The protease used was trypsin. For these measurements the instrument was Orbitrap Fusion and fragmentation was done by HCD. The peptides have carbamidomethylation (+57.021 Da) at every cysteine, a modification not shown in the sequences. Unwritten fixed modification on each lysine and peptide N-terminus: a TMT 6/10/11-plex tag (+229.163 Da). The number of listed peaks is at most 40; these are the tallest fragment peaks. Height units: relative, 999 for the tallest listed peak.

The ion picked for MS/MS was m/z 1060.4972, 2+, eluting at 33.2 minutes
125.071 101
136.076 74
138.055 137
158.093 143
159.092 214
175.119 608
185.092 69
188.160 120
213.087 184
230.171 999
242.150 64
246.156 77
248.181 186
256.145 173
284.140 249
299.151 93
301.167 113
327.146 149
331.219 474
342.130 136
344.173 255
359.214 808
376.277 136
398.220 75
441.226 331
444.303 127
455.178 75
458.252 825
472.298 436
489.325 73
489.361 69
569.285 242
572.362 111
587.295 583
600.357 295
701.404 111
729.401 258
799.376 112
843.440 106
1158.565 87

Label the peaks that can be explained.
175.119	y1
458.252	y3
587.295	y4
799.376	y6
359.214	b1
472.298	b2
600.357	b3
729.401	b4
843.440	b5
1158.565	b8
158.093	y1-NH3
344.173	y2-NH3
441.226	y3-NH3
569.285	y4-H2O
331.219	a1
444.303	a2
572.362	a3
701.404	a4
185.092	internal PD-CO
213.087	internal PD
242.150	internal LQ
256.145	internal PW-CO
284.140	internal PW
342.130	internal PDE
136.076	imm. Y
159.092	imm. W
230.171	whole tag

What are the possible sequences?
ELQENNSNYPDEPWR
ID confidence: 0.99

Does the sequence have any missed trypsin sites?
Missed sites: 0.

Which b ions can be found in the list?
b1, b2, b3, b4, b5 and b8.

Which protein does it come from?
Similar to RalBP1 associated Eps domain containing protein 2 (RalBP1-interacting protein 2) (Predicted) (Reps2, A6K2P2), residues 251 to 265.